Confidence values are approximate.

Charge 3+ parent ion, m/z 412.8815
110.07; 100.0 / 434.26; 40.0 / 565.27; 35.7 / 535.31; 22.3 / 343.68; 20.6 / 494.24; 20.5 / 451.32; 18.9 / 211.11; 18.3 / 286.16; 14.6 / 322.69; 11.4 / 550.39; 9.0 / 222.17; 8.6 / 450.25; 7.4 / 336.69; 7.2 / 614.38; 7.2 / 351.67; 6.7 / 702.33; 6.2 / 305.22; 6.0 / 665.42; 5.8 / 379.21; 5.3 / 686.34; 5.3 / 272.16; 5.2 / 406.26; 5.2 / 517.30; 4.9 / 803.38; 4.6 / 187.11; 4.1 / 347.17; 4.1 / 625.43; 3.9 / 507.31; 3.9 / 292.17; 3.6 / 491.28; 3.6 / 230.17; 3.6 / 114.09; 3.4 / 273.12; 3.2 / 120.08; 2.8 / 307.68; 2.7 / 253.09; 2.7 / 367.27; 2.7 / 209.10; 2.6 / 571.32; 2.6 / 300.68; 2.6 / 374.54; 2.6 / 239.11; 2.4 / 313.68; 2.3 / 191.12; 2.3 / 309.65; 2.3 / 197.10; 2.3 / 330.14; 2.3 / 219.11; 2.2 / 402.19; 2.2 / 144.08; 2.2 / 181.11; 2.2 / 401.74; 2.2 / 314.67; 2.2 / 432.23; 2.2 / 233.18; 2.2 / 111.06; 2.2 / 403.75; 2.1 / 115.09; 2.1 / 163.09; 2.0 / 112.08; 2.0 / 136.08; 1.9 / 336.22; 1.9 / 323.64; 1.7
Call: [+304.2071]-ETHAFGRD
Conf.: fairly confident, 95%
Modifications: a TMTpro tag on the N-terminus | Mass error: +0.6 ppm | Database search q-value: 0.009 | Measured neutral mass: 1235.623 Da | Order taken from the database: G6-D8
Fragment ions:
110.07; 100.0 Imm-H / 434.26; 40.0 b1 / 565.27; 35.7 y5 / 535.31; 22.3 b2 / 343.68; 20.6 n/a / 494.24; 20.5 y4 / 451.32; 18.9 n/a / 211.11; 18.3 n/a / 286.16; 14.6 n/a / 322.69; 11.4 n/a / 550.39; 9.0 n/a / 222.17; 8.6 n/a / 450.25; 7.4 n/a / 336.69; 7.2 b3^2 / 614.38; 7.2 n/a / 351.67; 6.7 y6^2 / 702.33; 6.2 y6 / 305.22; 6.0 tag ion / 665.42; 5.8 n/a / 379.21; 5.3 n/a / 686.34; 5.3 n/a / 272.16; 5.2 n/a / 406.26; 5.2 a1 / 517.30; 4.9 b2-H2O / 803.38; 4.6 y7 / 187.11; 4.1 n/a / 347.17; 4.1 y3 / 625.43; 3.9 n/a / 507.31; 3.9 a2 / 292.17; 3.6 n/a / 491.28; 3.6 n/a / 230.17; 3.6 n/a / 114.09; 3.4 n/a / 273.12; 3.2 y2-NH3 / 120.08; 2.8 Imm-F / 307.68; 2.7 n/a / 253.09; 2.7 n/a / 367.27; 2.7 n/a / 209.10; 2.6 int(HA) / 571.32; 2.6 n/a / 300.68; 2.6 n/a / 374.54; 2.6 n/a / 239.11; 2.4 int(TH) / 313.68; 2.3 n/a / 191.12; 2.3 int(AF-CO) / 309.65; 2.3 n/a / 197.10; 2.3 n/a / 330.14; 2.3 y3-NH3 / 219.11; 2.2 int(AF) / 402.19; 2.2 y7^2 / 144.08; 2.2 n/a / 181.11; 2.2 int(HA-CO) / 401.74; 2.2 n/a / 314.67; 2.2 n/a / 432.23; 2.2 int(AFGR) / 233.18; 2.2 n/a / 111.06; 2.2 n/a / 403.75; 2.1 n/a / 115.09; 2.1 n/a / 163.09; 2.0 n/a / 112.08; 2.0 n/a / 136.08; 1.9 n/a / 336.22; 1.9 n/a / 323.64; 1.7 n/a

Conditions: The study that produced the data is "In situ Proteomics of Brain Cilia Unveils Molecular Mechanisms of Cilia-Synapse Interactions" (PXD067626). Origin (species): Mus musculus. Sample conditions: extract: streptavidin-enriched biotinylated proteins; fraction: fraction 3. Proteolytic enzyme: trypsin. Fragmentation was done with HCD.